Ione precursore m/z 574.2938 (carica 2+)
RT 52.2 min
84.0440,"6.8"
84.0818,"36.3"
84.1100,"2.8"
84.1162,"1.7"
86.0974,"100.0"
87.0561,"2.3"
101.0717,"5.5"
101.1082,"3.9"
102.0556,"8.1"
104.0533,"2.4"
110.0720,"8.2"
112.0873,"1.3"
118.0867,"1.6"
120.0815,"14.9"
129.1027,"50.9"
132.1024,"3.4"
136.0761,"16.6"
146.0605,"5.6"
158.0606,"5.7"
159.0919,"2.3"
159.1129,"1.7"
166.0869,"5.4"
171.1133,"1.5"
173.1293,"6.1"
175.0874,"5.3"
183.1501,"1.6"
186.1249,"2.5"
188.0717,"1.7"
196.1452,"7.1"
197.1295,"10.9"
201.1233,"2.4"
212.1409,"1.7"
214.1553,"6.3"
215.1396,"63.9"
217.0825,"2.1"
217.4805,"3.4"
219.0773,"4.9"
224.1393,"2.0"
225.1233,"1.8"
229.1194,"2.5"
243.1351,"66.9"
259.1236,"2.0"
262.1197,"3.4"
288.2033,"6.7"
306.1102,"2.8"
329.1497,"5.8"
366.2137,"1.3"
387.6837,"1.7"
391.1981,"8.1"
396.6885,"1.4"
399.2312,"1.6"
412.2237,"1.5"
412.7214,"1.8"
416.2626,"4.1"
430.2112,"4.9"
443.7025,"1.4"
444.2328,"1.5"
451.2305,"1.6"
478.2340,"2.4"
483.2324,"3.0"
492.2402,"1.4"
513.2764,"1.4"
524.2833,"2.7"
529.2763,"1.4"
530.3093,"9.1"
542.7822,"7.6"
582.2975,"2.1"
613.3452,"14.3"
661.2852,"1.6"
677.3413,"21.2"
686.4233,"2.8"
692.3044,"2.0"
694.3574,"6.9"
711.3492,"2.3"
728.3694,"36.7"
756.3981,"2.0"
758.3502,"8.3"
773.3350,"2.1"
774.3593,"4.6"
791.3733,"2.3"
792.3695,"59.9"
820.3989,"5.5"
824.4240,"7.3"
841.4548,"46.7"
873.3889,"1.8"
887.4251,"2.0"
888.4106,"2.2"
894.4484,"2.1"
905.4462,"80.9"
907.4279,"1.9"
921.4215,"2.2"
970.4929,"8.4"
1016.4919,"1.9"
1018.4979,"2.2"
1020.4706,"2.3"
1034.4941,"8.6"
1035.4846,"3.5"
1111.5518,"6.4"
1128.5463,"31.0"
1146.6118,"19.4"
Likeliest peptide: LEIDM(+15.99)NQRI [secure, 99%]
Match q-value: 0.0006
Species: Homo sapiens
Observed mass: 1146.573 Da
Residues whose order the peaks leave open: none
Explained peaks: 132.10 [y1] | 288.20 [y2] | 416.26 [y3] | 530.31 [y4] | 677.34 [y5] | 792.37 [y6] | 396.69 [y6++] | 905.45 [y7] | 1034.49 [y8] | 243.14 [b2] | 1016.49 [b8] | 513.28 [y4-NH3] | 613.35 [y5-CH4SO] | 728.37 [y6-CH4SO] | 774.36 [y6-H2O] | 387.68 [y6-H2O++] | 841.45 [y7-CH4SO] | 970.49 [y8-CH4SO] | 225.12 [b2-H2O] | 215.14 [a2] | 201.12 [internal ID-CO] | 229.12 [internal ID] | 84.04 [Imm-E-H2O] | 86.10 [Imm-L/I] | 87.06 [Imm-N] | 101.07 [Imm-Q] | 102.06 [Imm-E] | 104.05 [Imm-M] | 112.09 [Imm-R-NH3]

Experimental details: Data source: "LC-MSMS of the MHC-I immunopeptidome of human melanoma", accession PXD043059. The biological source of the sample is Homo sapiens. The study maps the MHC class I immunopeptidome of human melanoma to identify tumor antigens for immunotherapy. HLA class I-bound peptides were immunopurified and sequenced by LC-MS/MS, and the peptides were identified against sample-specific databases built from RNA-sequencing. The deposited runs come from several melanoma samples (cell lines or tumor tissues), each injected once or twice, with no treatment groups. Sample details: extract: MHC class I immunoprecipitated peptides. Measurement was carried out with no protease digestion. For these measurements the instrument was orbitrap.